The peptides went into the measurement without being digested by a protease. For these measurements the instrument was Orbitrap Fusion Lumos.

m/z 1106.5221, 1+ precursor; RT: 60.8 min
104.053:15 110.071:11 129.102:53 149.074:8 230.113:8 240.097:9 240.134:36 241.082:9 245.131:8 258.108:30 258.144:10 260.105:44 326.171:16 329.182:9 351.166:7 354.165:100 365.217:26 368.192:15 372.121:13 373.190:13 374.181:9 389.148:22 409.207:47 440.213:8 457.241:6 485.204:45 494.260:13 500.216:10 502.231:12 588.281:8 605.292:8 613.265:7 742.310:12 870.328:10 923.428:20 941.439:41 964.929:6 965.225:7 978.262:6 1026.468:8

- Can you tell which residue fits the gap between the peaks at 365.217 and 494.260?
  gap=129.043; residue=glutamate (E); residue mass=129.043

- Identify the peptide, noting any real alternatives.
  (-17.03)-QEIMQEKAF
How sure: 0.99

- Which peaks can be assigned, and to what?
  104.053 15 imm. M
110.071 11 unknown
129.102 53 unknown
149.074 8 unknown
230.113 8 internal QE-CO
240.097 9 internal QE-H2O
240.134 36 internal EK-H2O
241.082 9 b2
245.131 8 internal IM
258.108 30 internal QE
258.144 10 internal EK
260.105 44 internal MQ
326.171 16 a3
329.182 9 internal EKA
351.166 7 unknown
354.165 100 b3
365.217 26 y3
368.192 15 unknown
372.121 13 unknown
373.190 13 internal IMQ
374.181 9 unknown
389.148 22 internal MQE
409.207 47 unknown
440.213 8 unknown
457.241 6 internal QEKA
485.204 45 b4
494.260 13 y4
500.216 10 unknown
502.231 12 internal EIMQ
588.281 8 unknown
605.292 8 y5-NH3
613.265 7 b5
742.310 12 b6
870.328 10 unknown
923.428 20 b8-H2O
941.439 41 b8
964.929 6 unknown
965.225 7 unknown
978.262 6 unknown
1026.468 8 unknown

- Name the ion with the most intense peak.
  The peak at m/z 354.165 belongs to b3, i.e. the first 3 residues (QEI), charge 1+.

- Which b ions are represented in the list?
  b2, b3, b4, b5, b6 and b8.